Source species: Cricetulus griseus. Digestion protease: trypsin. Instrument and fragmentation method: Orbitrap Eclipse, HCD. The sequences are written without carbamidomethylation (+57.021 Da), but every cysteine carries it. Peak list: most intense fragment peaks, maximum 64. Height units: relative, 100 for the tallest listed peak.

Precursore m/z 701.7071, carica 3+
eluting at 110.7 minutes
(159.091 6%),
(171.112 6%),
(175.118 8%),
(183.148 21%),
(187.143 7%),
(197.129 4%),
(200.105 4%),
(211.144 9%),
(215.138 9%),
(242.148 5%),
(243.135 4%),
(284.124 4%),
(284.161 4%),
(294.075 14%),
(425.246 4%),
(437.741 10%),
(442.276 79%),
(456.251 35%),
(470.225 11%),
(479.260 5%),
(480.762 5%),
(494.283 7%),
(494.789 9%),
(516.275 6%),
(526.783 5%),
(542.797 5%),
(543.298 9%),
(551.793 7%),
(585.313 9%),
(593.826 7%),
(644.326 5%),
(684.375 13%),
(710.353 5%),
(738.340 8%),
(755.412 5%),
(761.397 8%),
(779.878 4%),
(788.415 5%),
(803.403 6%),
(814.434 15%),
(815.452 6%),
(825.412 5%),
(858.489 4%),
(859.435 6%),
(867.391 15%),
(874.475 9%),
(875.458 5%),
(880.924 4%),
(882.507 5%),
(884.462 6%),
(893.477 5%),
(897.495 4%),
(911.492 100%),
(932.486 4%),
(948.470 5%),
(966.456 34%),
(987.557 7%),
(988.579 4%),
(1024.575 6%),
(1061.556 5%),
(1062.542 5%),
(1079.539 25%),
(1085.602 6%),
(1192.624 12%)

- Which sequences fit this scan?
  MKDSYIEVLLPLGSDPGLR
Conf.: high

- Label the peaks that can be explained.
  y9 = 911.492, y4 = 442.276, y9++ = 456.251, b8 = 966.456, b9 = 1079.539, int LP-CO = 183.148, b7 = 867.391, y8 = 814.434, b10 = 1192.624, int PLGSD = 470.225, int LP = 211.144, int IE-CO = 215.138, y1 = 175.118, b6 = 738.340, int LG = 171.112, y10 = 1024.575, a6 = 710.353, y9-H2O = 893.477, y6 = 644.326, y4-NH3 = 425.246, int IE = 243.135

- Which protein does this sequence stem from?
  Acyl-coenzyme A thioesterase 9 (H671_xg20731, A0A061HZ82), residues 110 to 128; it is shared, with other genes numbering 1.

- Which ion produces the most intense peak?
  The peak at m/z 911.492 comes from y9, that is, the last 9 residues (PLGSDPGLR), charge 1+.

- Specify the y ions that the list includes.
  y1, y4, y6, y8, y9 and y10.

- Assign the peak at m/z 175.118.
  The signal at m/z 175.118 corresponds to y1, namely the last residue (R), charge 1+.